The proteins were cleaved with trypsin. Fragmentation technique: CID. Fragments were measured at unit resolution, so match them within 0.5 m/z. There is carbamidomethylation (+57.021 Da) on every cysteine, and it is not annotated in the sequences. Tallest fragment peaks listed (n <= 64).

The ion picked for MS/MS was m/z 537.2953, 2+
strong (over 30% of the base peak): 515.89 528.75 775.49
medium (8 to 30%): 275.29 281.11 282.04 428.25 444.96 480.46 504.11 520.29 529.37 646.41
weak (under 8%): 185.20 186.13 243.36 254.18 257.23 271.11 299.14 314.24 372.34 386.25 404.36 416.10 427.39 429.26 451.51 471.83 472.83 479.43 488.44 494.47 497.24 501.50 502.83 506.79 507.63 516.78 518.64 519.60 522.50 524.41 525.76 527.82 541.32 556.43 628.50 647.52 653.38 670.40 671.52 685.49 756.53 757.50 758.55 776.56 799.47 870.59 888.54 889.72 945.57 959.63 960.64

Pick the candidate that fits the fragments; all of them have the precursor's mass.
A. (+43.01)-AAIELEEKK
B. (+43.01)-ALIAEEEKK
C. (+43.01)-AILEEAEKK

Answer: A

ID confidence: 0.85
Assignments: 528.75 is parent-H2O++, 775.49 is y6+, 480.46 is y8++, 646.41 is y5+, 444.96 is y7++, 281.11 is b3-H2O+, 275.29 is y2+, 428.25 is b4+, 888.54 is y7+, 299.14 is b3+, 776.56 is y6+ 13C, 404.36 is y3+, 757.50 is y6-H2O+, 670.40 is b6+, 186.13 is b2+, 386.25 is y3-H2O+, 647.52 is y5+ 13C, 799.47 is b7+, 429.26 is b4+ 13C, 959.63 is y8+, 758.55 is y6-H2O+ 13C, 541.32 is b5+, 889.72 is y7+ 13C, 671.52 is b6+ 13C, 960.64 is y8+ 13C